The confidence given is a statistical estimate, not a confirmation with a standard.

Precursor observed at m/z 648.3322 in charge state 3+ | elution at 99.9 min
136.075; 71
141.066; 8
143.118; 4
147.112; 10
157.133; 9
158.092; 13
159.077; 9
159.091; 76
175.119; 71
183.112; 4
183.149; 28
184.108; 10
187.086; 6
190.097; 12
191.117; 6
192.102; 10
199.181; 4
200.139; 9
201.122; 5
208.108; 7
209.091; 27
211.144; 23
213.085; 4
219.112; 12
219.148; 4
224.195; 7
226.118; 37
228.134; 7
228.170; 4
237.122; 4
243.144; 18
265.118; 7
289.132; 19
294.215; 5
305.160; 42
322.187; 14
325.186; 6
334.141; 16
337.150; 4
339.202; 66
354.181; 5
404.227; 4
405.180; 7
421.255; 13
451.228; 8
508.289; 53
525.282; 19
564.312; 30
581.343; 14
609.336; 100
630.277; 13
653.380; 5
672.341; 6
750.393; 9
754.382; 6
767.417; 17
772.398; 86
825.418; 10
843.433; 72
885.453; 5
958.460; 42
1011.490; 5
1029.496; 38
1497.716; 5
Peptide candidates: {"NKPLQWFADAYTSVFR": 0.99}
Modified residues: none; Chemical formula: C92H131N23O24; Monoisotopic mass: 1941.9737 Da; Precursor error: +0.5 ppm; Backbone bonds with an ion: 12 of 15; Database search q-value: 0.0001; Source protein: Arginine transport system permease protein ArtQ (artQ, A0A0B6AAL7); Neutral mass: 1941.975 Da
Peak assignments: 136.08 immonium Y; 158.09 y(1)-NH3; 159.09 immonium W; 175.12 y(1); 183.15 internal-PL-CO; 191.12 internal-FA-CO; 211.14 internal-PL; 219.11 internal-FA; 226.12 b(2)-NH3; 237.12 internal-YT-CO; 243.14 b(2); 265.12 internal-YT; 305.16 y(2)-NH3; 322.19 y(2); 334.14 internal-FAD; 339.20 internal-PLQ; 404.23 y(3)-NH3; 421.26 y(3); 508.29 y(4); 525.28 internal-PLQW; 564.31 b(5)-NH3; 581.34 b(5); 609.34 y(5); 750.39 b(6)-NH3; 754.38 y(6)-H2O; 767.42 b(6); 772.40 y(6); 825.42 y(7)-H2O; 843.43 y(7); 958.46 y(8); 1011.49 y(9)-H2O; 1029.50 y(9)

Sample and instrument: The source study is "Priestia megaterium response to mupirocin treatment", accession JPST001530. The biological source of the sample is Priestia megaterium NBRC 15308 = ATCC 14581. Digest: trypsin. Acquisition instrument: Q Exactive.